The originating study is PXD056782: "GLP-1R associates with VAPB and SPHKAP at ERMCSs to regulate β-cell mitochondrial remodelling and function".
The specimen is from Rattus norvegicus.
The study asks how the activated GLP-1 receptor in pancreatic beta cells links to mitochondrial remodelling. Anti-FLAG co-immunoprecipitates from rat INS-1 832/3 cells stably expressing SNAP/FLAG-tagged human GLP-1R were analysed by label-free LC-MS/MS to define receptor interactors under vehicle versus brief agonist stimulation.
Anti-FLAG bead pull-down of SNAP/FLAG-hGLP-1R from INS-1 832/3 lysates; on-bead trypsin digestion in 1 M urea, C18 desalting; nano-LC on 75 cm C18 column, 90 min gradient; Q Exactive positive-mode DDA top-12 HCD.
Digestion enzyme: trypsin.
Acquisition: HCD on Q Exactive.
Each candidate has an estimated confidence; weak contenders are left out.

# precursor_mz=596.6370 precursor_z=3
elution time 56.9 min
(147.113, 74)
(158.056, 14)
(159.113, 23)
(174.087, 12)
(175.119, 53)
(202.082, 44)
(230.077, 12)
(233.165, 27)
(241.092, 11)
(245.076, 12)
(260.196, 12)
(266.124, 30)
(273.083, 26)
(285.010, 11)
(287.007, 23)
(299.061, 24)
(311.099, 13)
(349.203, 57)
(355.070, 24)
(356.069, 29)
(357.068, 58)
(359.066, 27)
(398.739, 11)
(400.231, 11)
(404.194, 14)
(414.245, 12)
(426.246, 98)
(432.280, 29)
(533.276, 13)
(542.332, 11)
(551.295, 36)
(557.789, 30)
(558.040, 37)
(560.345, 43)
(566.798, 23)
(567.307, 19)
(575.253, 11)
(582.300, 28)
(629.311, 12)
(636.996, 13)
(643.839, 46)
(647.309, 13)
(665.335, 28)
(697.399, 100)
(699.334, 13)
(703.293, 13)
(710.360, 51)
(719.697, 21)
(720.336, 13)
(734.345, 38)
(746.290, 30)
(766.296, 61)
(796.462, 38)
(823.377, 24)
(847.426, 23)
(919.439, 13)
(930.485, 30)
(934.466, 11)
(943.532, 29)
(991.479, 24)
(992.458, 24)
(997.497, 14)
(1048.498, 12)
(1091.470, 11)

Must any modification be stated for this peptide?
Yes. On the peptide: carbamylation on the N-terminus.

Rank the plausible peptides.
[Carbamyl]-NDTKEDVFVHQTAIK
Match confidence: fairly confident

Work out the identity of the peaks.
147.113 is y1 +K | 260.196 is y2 +I | 432.280 is y4 +TA | 560.345 is y5 +Q | 697.399 is y6 +H | 349.203 is y6++ | 796.462 is y7 +V | 398.739 is y7++ | 943.532 is y8 +F | 643.839 is y11++ +EDV | 158.056 is b1 +[Carbamyl]-N | 273.083 is b2 +D | 746.290 is b6 | 542.332 is y5-H2O | 720.336 is b12-H2O++